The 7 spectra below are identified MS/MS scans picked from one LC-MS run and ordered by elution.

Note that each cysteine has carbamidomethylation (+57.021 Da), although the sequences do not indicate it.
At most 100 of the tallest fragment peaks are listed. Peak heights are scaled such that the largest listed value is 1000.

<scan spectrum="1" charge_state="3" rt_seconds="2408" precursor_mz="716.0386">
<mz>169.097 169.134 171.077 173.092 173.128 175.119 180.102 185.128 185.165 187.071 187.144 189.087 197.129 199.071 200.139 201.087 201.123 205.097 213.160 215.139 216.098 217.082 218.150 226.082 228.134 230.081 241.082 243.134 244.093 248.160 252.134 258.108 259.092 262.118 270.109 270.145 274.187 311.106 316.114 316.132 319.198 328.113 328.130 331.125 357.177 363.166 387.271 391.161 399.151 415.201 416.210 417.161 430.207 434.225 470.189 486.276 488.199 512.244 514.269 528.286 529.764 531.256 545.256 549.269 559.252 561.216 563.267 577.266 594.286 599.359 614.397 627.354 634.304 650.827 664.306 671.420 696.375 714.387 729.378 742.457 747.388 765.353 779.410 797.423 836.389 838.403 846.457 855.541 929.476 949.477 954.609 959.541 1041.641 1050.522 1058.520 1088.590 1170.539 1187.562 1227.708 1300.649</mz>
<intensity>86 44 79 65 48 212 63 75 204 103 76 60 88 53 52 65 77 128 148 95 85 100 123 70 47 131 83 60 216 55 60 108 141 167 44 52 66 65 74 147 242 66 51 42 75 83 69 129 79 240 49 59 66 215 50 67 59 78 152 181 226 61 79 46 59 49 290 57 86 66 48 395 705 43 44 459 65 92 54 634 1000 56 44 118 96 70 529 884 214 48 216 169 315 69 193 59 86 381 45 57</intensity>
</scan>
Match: VPAM[Oxidation]VISTNEELVIAEDTAK
Estimated confidence: good, 95%
Chemical formula: C92H156N22O34S | Intensity explained: 58%
Fragment ions:
m/z 169.097: internal PA
m/z 169.134: a2+
m/z 171.077: internal ST-H2O
m/z 173.092: internal TA
m/z 185.128: internal IA
m/z 185.165: internal VI-CO
m/z 189.087: internal ST
m/z 197.129: b2+
m/z 199.071: internal DT-H2O
m/z 200.139: y2-H2O+
m/z 201.087: internal AE
m/z 201.123: y2-NH3+
m/z 213.160: internal VI
m/z 215.139: internal EL-CO
m/z 216.098: internal TN
m/z 217.082: internal DT
m/z 218.150: y2+
m/z 226.082: internal NE-H2O
m/z 241.082: internal EE-H2O
m/z 243.134: internal EL
m/z 244.093: internal NE
m/z 259.092: internal EE
m/z 316.114: internal AED
m/z 316.132: internal PAM[Oxidation]
m/z 319.198: y3+
m/z 415.201: b4+
m/z 416.210: y4-H2O+
m/z 417.161: internal AEDT
m/z 434.225: y4+
m/z 486.276: a5+
m/z 514.269: b5+
m/z 528.286: internal PAM[Oxidation]VI
m/z 545.256: y5-H2O+
m/z 563.267: y5+
m/z 599.359: a6+
m/z 627.354: b6+
m/z 634.304: y6+
m/z 696.375: b7-H2O+
m/z 714.387: b7+
m/z 729.378: y7-H2O+
m/z 747.388: y7+
m/z 797.423: b8-H2O+
m/z 846.457: y8+
m/z 929.476: b9+
m/z 959.541: y9+
m/z 1058.520: b10+
m/z 1088.590: y10+
m/z 1170.539: b11-NH3+
m/z 1187.562: b11+
m/z 1300.649: b12+
Probable second peptide in the scan: FGGESVLAGNIIVR, charge 2, m/z 716.40; its peaks: y1+ 175.119, b2+ 205.097, b3+ 262.118, y2+ 274.187, y3+ 387.271, b4+ 391.161, b6+ 577.266, y5+ 614.397, y6+ 671.420, y7+ 742.457, y8+ 855.541, y9+ 954.609, y10+ 1041.641, y12+ 1227.708

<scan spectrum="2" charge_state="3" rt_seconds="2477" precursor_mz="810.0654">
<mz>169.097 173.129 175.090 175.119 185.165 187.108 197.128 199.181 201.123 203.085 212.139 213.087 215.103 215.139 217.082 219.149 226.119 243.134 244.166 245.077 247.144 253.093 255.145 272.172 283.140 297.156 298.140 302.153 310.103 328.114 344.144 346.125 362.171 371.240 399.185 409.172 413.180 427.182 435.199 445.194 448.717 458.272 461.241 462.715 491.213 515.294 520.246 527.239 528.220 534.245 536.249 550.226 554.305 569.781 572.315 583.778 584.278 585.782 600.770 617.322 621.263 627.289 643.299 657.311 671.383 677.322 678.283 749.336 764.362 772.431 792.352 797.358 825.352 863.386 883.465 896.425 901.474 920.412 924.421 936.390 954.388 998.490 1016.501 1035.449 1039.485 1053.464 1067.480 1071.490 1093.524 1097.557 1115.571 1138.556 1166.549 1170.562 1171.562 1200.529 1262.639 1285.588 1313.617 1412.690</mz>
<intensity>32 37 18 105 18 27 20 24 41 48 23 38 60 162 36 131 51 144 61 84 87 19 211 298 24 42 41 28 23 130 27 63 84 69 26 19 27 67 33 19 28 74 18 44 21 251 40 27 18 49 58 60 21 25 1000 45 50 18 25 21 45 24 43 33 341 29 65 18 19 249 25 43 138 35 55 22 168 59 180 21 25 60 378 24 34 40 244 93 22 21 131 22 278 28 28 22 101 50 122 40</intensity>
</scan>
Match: IEPAEHDAGFVFVDETVGGSVPR
Estimated confidence: firm, 99%
Chemical formula: C108H162N28O36 | Intensity explained: 79%
Fragment ions:
m/z 169.097: internal PA
m/z 173.129: internal TV-CO
m/z 175.119: y1+
m/z 187.108: internal SV
m/z 197.128: internal VP
m/z 201.123: internal TV
m/z 215.103: internal VD
m/z 215.139: a2+
m/z 217.082: internal DE-CO
m/z 219.149: internal FV-CO
m/z 243.134: b2+
m/z 245.077: internal DE
m/z 247.144: internal FV
m/z 253.093: internal HD
m/z 255.145: y2-NH3+
m/z 272.172: y2+
m/z 298.140: internal EPA
m/z 328.114: internal DET-H2O
m/z 344.144: internal VDE
m/z 346.125: internal DET
m/z 362.171: internal FVD
m/z 371.240: y3+
m/z 427.182: internal EPAE
m/z 435.199: internal PAEH
m/z 445.194: internal VDET
m/z 458.272: y4+
m/z 461.241: internal VFVD
m/z 491.213: internal FVDE
m/z 515.294: y5+
m/z 534.245: b10++
m/z 550.226: internal PAEHD
m/z 554.305: y6-H2O+
m/z 572.315: y6+
m/z 583.778: b11++
m/z 584.278: b11++ 13C
m/z 621.263: internal PAEHDA
m/z 657.311: b12++
m/z 671.383: y7+
m/z 677.322: b6+
m/z 764.362: b14++
m/z 772.431: y8+
m/z 792.352: b7+
m/z 863.386: b8+
m/z 883.465: y9-H2O+
m/z 901.474: y9+
m/z 920.412: b9+
m/z 998.490: y10-H2O+
m/z 1016.501: y10+
m/z 1039.485: a10+
m/z 1067.480: b10+
m/z 1093.524: y21++
m/z 1097.557: y11-H2O+
m/z 1115.571: y11+
m/z 1138.556: a11+
m/z 1166.549: b11+
m/z 1262.639: y12+
m/z 1313.617: b12+
m/z 1412.690: b13+

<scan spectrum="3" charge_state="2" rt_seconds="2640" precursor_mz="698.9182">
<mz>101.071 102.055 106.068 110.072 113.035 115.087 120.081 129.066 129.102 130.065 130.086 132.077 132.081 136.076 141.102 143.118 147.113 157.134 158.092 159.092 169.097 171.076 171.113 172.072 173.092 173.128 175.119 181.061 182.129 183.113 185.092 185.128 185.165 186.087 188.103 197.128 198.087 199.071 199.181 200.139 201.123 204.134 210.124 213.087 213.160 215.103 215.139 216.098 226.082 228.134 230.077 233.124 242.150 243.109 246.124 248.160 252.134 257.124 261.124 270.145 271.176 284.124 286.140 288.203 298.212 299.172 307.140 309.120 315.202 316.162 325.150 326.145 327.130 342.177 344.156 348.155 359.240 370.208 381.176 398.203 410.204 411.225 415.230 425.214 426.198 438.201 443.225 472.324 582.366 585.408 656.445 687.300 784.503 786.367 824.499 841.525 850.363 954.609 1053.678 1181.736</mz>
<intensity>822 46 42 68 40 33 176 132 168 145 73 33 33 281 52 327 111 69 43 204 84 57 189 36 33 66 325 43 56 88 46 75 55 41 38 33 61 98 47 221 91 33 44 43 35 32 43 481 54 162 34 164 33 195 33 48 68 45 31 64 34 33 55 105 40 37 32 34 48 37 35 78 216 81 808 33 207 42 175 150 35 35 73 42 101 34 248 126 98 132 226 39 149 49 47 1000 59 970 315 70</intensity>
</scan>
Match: TNQVLGQALLALR
Estimated confidence: firm, 99%
Chemical formula: C61H109N19O18 | Intensity explained: 64%
Fragment ions:
m/z 101.071: imm. Q
m/z 157.134: internal AL-CO
m/z 158.092: y1-NH3+
m/z 175.119: y1+
m/z 185.128: internal AL
m/z 185.165: internal VL-CO
m/z 186.087: internal GQ
m/z 188.103: a2+
m/z 198.087: b2-H2O+
m/z 199.071: b2-NH3+
m/z 200.139: internal QV-CO
m/z 213.160: internal VL
m/z 216.098: b2+
m/z 228.134: internal QV
m/z 243.109: internal NQ
m/z 257.124: internal GQA
m/z 271.176: y2-NH3+
m/z 288.203: y2+
m/z 298.212: internal ALL
m/z 299.172: internal LGQ
m/z 316.162: a3+
m/z 326.145: b3-H2O+
m/z 327.130: b3-NH3+
m/z 342.177: internal NQV
m/z 344.156: b3+
m/z 359.240: y3+
m/z 370.208: internal LGQA
m/z 415.230: a4+
m/z 425.214: b4-H2O+
m/z 426.198: b4-NH3+
m/z 443.225: b4+
m/z 472.324: y4+
m/z 585.408: y5+
m/z 656.445: y6+
m/z 784.503: y7+
m/z 824.499: y8-NH3+
m/z 841.525: y8+
m/z 954.609: y9+
m/z 1053.678: y10+
m/z 1181.736: y11+
Probable second peptide in the scan: AVDPATASPYSWYM[Oxidation]EYTK, charge 3, m/z 699.32; its peaks: y1+ 147.113, b2+ 171.113, y2+ 248.160, b3+ 286.140, y3+ 411.225, y5+ 687.300, y6+ 850.363

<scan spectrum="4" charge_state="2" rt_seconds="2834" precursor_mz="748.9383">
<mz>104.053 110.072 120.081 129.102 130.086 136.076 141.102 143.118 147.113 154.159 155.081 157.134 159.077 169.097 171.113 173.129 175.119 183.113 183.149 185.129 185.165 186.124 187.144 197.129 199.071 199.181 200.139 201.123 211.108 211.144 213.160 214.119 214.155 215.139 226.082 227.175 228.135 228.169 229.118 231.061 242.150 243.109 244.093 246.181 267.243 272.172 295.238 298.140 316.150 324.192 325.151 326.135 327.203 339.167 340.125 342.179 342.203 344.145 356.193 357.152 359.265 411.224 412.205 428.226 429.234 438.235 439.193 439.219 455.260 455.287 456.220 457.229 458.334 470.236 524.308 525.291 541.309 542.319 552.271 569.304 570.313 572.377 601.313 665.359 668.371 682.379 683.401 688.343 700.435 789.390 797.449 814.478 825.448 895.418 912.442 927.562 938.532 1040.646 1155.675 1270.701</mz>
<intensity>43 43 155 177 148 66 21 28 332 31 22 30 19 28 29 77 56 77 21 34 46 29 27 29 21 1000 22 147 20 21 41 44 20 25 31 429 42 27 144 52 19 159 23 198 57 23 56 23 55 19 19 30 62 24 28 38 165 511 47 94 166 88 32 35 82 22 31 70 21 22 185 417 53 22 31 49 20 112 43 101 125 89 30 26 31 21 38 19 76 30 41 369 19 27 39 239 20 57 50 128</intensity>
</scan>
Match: LLDDLINQNVIVK
Estimated confidence: firm, 99%
Chemical formula: C67H117N17O21 | Intensity explained: 75%
Fragment ions:
m/z 129.102: y1-H2O+
m/z 130.086: y1-NH3+
m/z 147.113: y1+
m/z 185.165: internal VI-CO
m/z 186.124: internal NV-CO
m/z 199.181: a2+
m/z 200.139: internal IN-CO
m/z 201.123: internal LD-CO
m/z 213.160: internal VI
m/z 214.119: internal NV
m/z 227.175: b2+
m/z 228.135: internal IN
m/z 228.169: y2-H2O+
m/z 229.118: internal LD
m/z 231.061: internal DD
m/z 243.109: internal NQ
m/z 246.181: y2+
m/z 324.192: b3-H2O+
m/z 327.203: internal NVI
m/z 342.179: internal QNV
m/z 342.203: b3+
m/z 344.145: internal LDD
m/z 356.193: internal INQ
m/z 357.152: internal NQN
m/z 359.265: y3+
m/z 429.234: a4+
m/z 439.219: b4-H2O+
m/z 455.260: internal QNVI
m/z 456.220: internal NQNV
m/z 457.229: b4+
m/z 458.334: y4+
m/z 470.236: internal INQN
m/z 542.319: a5+
m/z 570.313: b5+
m/z 572.377: y5+
m/z 683.401: b6+
m/z 700.435: y6+
m/z 814.478: y7+
m/z 927.562: y8+
m/z 1040.646: y9+
m/z 1155.675: y10+
m/z 1270.701: y11+

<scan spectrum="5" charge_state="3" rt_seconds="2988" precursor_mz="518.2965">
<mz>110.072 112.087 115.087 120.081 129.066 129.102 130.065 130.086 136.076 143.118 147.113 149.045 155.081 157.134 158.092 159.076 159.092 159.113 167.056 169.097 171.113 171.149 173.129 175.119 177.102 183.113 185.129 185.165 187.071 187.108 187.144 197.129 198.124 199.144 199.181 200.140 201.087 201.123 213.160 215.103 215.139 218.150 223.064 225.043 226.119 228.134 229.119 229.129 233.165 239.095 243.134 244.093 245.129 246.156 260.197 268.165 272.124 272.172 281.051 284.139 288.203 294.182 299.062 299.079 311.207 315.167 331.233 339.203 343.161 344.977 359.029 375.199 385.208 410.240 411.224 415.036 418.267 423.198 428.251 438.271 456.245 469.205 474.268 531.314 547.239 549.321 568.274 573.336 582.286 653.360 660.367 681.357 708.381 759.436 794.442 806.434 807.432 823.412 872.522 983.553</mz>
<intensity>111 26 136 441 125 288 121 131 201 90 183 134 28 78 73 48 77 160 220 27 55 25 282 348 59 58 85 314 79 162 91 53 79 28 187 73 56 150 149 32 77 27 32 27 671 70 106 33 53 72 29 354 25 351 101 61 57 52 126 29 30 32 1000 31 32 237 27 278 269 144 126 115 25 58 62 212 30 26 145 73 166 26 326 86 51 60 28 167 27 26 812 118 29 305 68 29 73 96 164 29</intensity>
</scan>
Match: AGDVIPQIVSVVEAR
Estimated confidence: firm, 99%
Chemical formula: C68H117N19O22 | Intensity explained: 36%
Fragment ions:
m/z 112.087: imm. R-NH3
m/z 129.066: b2+
m/z 158.092: y1-NH3+
m/z 175.119: y1+
m/z 229.129: y2-NH3+
m/z 244.093: b3+
m/z 246.156: y2+
m/z 272.124: internal GDV
m/z 315.167: a4+
m/z 339.203: internal IPQ
m/z 343.161: b4+
m/z 375.199: y3+
m/z 385.208: internal GDVI
m/z 428.251: y8-NH3++
m/z 438.271: internal VIPQ
m/z 456.245: b5+
m/z 474.268: y4+
m/z 549.321: y10++
m/z 573.336: y5+
m/z 653.360: a7+
m/z 660.367: y6+
m/z 681.357: b7+
m/z 759.436: y7+
m/z 794.442: b8+
m/z 872.522: y8+
m/z 983.553: y9-NH3+

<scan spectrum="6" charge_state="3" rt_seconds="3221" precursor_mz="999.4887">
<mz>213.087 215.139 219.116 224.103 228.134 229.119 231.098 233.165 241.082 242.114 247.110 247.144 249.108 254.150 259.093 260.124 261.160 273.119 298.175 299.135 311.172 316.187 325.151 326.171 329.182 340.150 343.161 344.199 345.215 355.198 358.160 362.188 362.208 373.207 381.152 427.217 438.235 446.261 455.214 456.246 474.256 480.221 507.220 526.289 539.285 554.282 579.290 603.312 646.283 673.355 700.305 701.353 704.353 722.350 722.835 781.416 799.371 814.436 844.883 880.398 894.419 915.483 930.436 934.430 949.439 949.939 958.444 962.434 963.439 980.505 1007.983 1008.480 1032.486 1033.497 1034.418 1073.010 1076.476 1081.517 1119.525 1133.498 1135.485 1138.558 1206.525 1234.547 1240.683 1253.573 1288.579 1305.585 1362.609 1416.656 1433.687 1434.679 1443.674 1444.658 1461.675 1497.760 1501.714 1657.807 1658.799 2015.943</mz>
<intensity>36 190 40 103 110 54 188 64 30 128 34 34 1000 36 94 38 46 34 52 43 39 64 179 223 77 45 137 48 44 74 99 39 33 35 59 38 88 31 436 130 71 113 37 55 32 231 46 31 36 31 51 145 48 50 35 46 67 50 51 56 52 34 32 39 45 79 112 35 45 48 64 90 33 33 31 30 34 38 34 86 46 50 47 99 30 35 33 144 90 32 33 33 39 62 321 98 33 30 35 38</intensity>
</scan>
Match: GVATGNYGYVHQDVPVEEVFITGTTITE
Estimated confidence: good, 90%
Chemical formula: C134H202N32O46 | Intensity explained: 59%
Fragment ions:
m/z 228.134: b3+
m/z 231.098: y2-H2O+
m/z 242.114: internal TGT-H2O
m/z 249.108: y2+
m/z 260.124: internal TGT
m/z 273.119: internal TGN
m/z 298.175: internal TTI-H2O
m/z 311.172: b4-H2O+
m/z 316.187: internal TTI
m/z 326.171: internal PVE
m/z 329.182: b4+
m/z 340.150: internal VEE-H2O
m/z 343.161: internal QDV
m/z 344.199: internal FIT-H2O
m/z 358.160: internal VEE
m/z 362.188: y3+
m/z 362.208: internal FIT
m/z 373.207: internal ITGT
m/z 381.152: internal HQD
m/z 455.214: internal PVEE
m/z 480.221: internal VHQD
m/z 554.282: internal PVEEV
m/z 646.283: b7-NH3+
m/z 701.353: internal PVEEVF
m/z 704.353: y7-H2O+
m/z 722.350: y7+
m/z 722.835: b14-NH3++
m/z 949.439: b18-H2O++
m/z 949.939: b18-NH3++
m/z 958.444: b18++
m/z 1007.983: b19++
m/z 1008.480: b19++ 13C
m/z 1073.010: b20-NH3++
m/z 1081.517: b20++
m/z 1119.525: b11+
m/z 1362.609: b13+
m/z 1433.687: a14+
m/z 1434.679: a14+ 13C
m/z 1443.674: b14-H2O+
m/z 1444.658: b14-NH3+
m/z 1461.675: b14+
m/z 1657.807: b16+
m/z 1658.799: b16+ 13C

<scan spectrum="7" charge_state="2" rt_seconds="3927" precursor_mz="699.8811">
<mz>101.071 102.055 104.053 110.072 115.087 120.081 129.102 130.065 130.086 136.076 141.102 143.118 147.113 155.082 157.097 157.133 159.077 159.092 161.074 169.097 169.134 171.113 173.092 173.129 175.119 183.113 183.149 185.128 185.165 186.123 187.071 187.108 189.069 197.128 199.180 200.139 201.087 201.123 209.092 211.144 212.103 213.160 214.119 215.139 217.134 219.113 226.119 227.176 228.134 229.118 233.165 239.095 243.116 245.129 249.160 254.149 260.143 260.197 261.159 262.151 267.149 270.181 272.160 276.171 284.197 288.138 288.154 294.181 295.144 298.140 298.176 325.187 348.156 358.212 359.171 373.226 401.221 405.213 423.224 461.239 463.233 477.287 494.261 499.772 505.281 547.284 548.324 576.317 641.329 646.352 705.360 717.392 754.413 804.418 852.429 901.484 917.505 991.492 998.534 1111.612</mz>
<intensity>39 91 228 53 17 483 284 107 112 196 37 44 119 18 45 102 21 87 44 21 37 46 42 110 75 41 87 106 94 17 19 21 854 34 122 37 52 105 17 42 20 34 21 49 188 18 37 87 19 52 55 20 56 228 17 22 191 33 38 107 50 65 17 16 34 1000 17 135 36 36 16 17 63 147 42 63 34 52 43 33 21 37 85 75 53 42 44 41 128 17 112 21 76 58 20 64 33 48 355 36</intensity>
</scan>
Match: MGVLPFLFAEFK
Estimated confidence: firm, 99%
Chemical formula: C70H103N13O15S | Intensity explained: 69%
Fragment ions:
m/z 102.055: imm. E
m/z 104.053: imm. M
m/z 120.081: imm. F
m/z 129.102: y1-H2O+
m/z 130.086: y1-NH3+
m/z 147.113: y1+
m/z 157.097: internal GV
m/z 161.074: a2+
m/z 173.092: internal AE-CO
m/z 183.149: internal LP-CO
m/z 185.165: internal VL-CO
m/z 189.069: b2+
m/z 201.087: internal AE
m/z 211.144: internal LP
m/z 213.160: internal VL
m/z 217.134: internal PF-CO
m/z 219.113: internal FA
m/z 233.165: internal FL-CO
m/z 245.129: internal PF
m/z 260.143: a3+
m/z 261.159: internal FL
m/z 270.181: internal GVL
m/z 276.171: y2-H2O+
m/z 288.138: b3+
m/z 294.181: y2+
m/z 348.156: internal FAE
m/z 358.212: internal LPF
m/z 373.226: a4+
m/z 401.221: b4+
m/z 405.213: y3-H2O+
m/z 423.224: y3+
m/z 461.239: internal LFAE
m/z 494.261: y4+
m/z 499.772: y8++
m/z 505.281: internal PFLF
m/z 576.317: internal PFLFA
m/z 641.329: y5+
m/z 705.360: internal PFLFAE
m/z 754.413: y6+
m/z 901.484: y7+
m/z 998.534: y8+
m/z 1111.612: y9+

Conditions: The origin of the sample is Aliivibrio salmonicida LFI1238. The study tests whether the fish pathogen Aliivibrio salmonicida LFI1238 can degrade and use chitin despite gene decay in its chitinolytic pathway. Proteomics was done on cultures grown on beta-chitin as the sole carbon source, split into supernatant, cell pellet and substrate-bound fractions, to detect the chitinase and lytic polysaccharide monooxygenases. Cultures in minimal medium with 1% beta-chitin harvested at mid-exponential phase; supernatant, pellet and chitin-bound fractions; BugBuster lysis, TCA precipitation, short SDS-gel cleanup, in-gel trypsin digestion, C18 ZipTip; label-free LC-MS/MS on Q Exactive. Sample conditions: strain: LFI1238; medium: minimal medium with 1% beta-chitin as sole carbon source; time: mid-exponential phase. The digestion used trypsin. These are HCD spectra acquired on Q Exactive.